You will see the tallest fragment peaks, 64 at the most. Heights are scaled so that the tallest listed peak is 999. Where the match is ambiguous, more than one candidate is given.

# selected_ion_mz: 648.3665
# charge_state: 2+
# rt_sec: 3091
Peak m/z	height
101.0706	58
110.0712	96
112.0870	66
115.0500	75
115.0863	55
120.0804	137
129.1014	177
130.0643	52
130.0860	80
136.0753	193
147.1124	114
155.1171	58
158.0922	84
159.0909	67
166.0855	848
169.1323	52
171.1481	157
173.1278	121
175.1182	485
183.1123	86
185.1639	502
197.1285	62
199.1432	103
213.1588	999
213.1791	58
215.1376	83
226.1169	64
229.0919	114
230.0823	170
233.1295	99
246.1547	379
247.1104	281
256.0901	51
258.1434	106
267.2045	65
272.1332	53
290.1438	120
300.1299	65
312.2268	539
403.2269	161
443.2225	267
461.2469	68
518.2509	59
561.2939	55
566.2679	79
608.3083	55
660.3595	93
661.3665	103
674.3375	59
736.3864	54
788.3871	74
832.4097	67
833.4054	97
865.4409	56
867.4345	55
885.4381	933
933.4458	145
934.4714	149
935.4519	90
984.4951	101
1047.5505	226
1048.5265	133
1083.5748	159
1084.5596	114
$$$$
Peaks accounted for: 112.0870 immonium R-NH3, 158.0922 y1-NH3, 169.1323 int. VP-CO, 171.1481 int. VV-CO, 175.1182 y1, 185.1639 a2, 197.1285 int. VP, 199.1432 int. VV, 213.1588 b2, 312.2268 b3, 403.2269 y3, 443.2225 y8(2+), 518.2509 y4, 674.3375 y6, 788.3871 y7, 867.4345 y8-H2O, 885.4381 y8, 1083.5748 y10
Rank 1: IVVVPNGVDVER [confident]
Elemental formula: C57H98N16O18
Theoretical neutral mass: 1294.7245 Da
Mass error: -4.7 ppm
Share of listed intensity explained: 46%
Bonds covered: 8 of 11
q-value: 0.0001
From protein: Glycosyl transferase, group 1 (NITMOv2_3379, A0A0K2GFP0)
Residues: 203-214
Protein's organism: Nitrospira moscoviensis

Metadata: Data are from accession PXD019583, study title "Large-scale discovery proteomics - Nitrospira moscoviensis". The biological material was derived from Nitrospira moscoviensis. Sample details: run type: fraction series; strain: M-1; genome: NZ_CP011801.1; material: cells; medium: NOB mineral salts medium with nitrite; setting: membrane bioreactor, steady state; extract: soluble protein fraction, high pH reversed-phase fractionated; fraction: high pH fraction 4. The proteins underwent trypsin digestion. Acquired on Q Exactive.